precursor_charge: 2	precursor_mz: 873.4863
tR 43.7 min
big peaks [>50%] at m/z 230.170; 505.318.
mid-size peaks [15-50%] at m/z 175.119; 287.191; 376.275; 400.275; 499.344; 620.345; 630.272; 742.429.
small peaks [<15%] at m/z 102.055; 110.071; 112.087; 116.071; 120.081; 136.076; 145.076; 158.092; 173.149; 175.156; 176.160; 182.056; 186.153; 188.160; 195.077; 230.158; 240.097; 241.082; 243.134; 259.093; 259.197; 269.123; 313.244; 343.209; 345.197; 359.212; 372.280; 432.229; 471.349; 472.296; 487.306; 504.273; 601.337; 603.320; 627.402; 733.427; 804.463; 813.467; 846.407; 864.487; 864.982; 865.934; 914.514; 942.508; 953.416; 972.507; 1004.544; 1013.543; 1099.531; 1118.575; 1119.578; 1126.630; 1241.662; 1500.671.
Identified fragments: 376.275 [y1 +K(+229.16)], 505.318 [y2 +E], 620.345 [y3 +N(+0.98)], 733.427 [y4 +I], 804.463 [y5 +A], 1004.544 [y7 +AE], 1119.578 [y8 +D], 287.191 [b1 +(+229.16)-G], 400.275 [b2 +L], 499.344 [b3 +V], 627.402 [b4 +Q], 742.429 [b5 +D], 813.467 [b6 +A], 942.508 [b7 +E], 1013.543 [b8 +A], 1126.630 [b9 +I], 1241.662 [b10 +N(+0.98)], 487.306 [y2-H2O], 603.320 [y3-NH3], 259.197 [a1], 372.280 [a2], 471.349 [a3], 914.514 [a7], 864.487 [precursor-H2O 2+], 864.982 [precursor-NH3 2+], 102.055 [Imm-E], 230.170 [intact tag]
Peptide: (+229.16)-GLVQDAEAIN(+0.98)EK(+229.16) (0.99)
Modified residues: a TMT 6/10/11-plex tag on the N-terminus, deamidation on N10 and a TMT 6/10/11-plex tag on K12; Chemical formula: C70[13C]8H130N16[15N]2O26; Monoisotopic mass: 1744.9613 Da; Explained intensity: 68%; Backbone bonds with an ion: 11 of 11; Neutral mass: 1744.958 Da

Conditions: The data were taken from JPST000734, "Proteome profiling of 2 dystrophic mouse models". Sample origin: Mus musculus. Experimental condition: strain: C57BL/6 background; material: tibialis anterior muscle; health: mixed: healthy and Duchenne muscular dystrophy models; time: 16 weeks of age; multiplexed genotypes: wild type, mdx, mdx52 (3 mice each); fraction: IEF fraction 07. Proteolytic enzyme: trypsin. Mass spectrometer Q Exactive, fragmentation HCD.